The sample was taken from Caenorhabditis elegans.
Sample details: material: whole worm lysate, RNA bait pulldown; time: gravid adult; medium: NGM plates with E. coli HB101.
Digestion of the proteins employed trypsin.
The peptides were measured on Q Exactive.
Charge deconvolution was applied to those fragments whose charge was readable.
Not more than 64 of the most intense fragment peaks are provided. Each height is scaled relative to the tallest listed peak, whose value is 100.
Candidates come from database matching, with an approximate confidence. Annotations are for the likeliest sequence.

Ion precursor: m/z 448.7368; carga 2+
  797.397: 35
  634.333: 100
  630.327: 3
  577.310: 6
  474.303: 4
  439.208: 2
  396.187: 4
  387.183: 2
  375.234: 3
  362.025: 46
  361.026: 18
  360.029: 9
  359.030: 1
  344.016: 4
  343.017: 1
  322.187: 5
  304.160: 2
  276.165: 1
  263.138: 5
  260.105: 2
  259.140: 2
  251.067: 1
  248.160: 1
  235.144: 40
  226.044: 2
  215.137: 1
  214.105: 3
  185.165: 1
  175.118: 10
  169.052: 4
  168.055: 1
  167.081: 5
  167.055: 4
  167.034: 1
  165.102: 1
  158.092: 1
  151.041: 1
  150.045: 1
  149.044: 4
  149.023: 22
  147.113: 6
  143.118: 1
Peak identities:
- 158.09: y1-NH3
- 175.12: y1
- 235.14: a2
- 259.14: y2-NH3
- 260.11: int. GCV
- 263.14: b2
- 276.17: y2
- 375.23: y3
- 474.30: y4
- 577.31: y5
- 634.33: y6
- 797.40: y7
Assignment: VYGCVVTR
Reliability: 99%
Alternatives: nothing close
Theoretical neutral mass: 895.4586 Da
Share of listed intensity explained: 57%
Bond coverage: 7 of 7
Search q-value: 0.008
Protein: Saccharopine dehydrogenase (aass-1, U4PFH6)
Protein positions: 266-273
Taxon: Caenorhabditis elegans
Order not fixed by the main ion series: none